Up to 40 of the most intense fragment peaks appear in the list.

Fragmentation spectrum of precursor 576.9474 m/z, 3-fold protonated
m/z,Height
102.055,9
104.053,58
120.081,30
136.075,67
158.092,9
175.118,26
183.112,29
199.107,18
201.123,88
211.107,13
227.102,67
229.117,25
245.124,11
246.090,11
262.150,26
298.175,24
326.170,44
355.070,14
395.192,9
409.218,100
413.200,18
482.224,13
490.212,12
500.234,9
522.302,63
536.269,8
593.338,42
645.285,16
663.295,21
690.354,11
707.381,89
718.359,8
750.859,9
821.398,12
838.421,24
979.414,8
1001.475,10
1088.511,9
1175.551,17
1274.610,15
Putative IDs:
- EVPEVSSYMNALFSR, high, 99%
PTMs: none
Theoretical neutral mass: 1727.8189 Da
Precursor mass error: +0.9 ppm
Precursor neutral mass: 1727.820 Da
Order taken from the database: E1-V2
Fragment annotation: a1 (102.055) | immonium M (104.053) | immonium F (120.081) | immonium Y (136.075) | y1-NH3 (158.092) | y1 (175.118) | internal PE-CO (199.107) | a2 (201.123) | b2-H2O (211.107) | internal PE (227.102) | b2 (229.117) | y2-NH3 (245.124) | internal MN (246.090) | y2 (262.150) | a3 (298.175) | b3 (326.170) | y3 (409.218) | internal PEVS (413.200) | internal PEVSS (500.234) | y4 (522.302) | b5-H2O (536.269) | y5 (593.338) | internal PEVSSY (663.295) | y6-NH3 (690.354) | y6 (707.381) | y13(2+) (750.859) | y7-NH3 (821.398) | y7 (838.421) | y8 (1001.475) | y9 (1088.511) | y10 (1175.551) | y11 (1274.610)

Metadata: The origin of the sample is Marchantia polymorpha. Experimental condition: run type: fraction series; material: thallus with rhizoids; pooled conditions: Tak-1, Tak-2, Mpfer-1, Mpmri-1; extract: strong cation exchange fractionation; fraction: SCX fraction 6. Protease: trypsin. The mass spectrometer used was Q Exactive Plus, with HCD as the fragmentation method.